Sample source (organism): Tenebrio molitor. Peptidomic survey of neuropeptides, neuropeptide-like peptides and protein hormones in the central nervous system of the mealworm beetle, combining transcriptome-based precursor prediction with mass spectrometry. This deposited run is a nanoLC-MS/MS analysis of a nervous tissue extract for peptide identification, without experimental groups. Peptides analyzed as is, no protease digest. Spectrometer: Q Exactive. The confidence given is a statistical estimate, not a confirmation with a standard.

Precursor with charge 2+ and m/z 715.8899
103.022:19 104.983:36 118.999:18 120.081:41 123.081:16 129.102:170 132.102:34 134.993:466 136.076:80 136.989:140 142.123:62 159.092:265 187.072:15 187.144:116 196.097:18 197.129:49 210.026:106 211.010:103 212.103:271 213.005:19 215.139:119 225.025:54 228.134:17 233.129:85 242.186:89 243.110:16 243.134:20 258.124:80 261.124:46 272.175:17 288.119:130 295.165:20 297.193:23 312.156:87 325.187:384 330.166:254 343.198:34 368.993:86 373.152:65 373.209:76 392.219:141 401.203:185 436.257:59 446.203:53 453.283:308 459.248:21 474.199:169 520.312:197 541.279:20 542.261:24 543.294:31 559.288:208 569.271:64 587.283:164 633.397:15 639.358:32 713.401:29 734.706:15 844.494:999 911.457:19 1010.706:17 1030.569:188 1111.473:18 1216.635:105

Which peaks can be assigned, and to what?
132.102 is y1, 295.165 is y2, 392.219 is y3, 520.312 is y4, 633.397 is y5, 844.494 is y7, 1030.569 is y8, 1216.635 is y10, 215.139 is b2, 330.166 is b3, 401.203 is b4, 587.283 is b5, 911.457 is b8, 197.129 is b2-H2O, 312.156 is b3-H2O, 569.271 is b5-H2O, 187.144 is a2, 373.209 is a4, 559.288 is a5, 187.072 is internal DA, 212.103 is internal PN, 228.134 is internal NI, 233.129 is internal PY-CO, 242.186 is internal IK, 258.124 is internal AW, 261.124 is internal PY, 288.119 is internal TDA, 325.187 is internal PNI, 373.152 is internal DAW, 453.283 is internal PNIK, 474.199 is internal TDAW, 713.401 is internal PNIKPY, 136.076 is imm(Y), 159.092 is imm(W)

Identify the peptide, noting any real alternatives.
ITDAWPNIKPYL
ID confidence: secure

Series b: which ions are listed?
b2, b3, b4, b5 and b8.

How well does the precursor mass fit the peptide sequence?
Computed m/z 715.8876, giving +3.3 ppm error.

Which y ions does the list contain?
y1, y2, y3, y4, y5, y7, y8 and y10.

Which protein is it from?
small monomeric GTPase (GEV33_004300, A0A8J6HPP0), residues 258 to 269.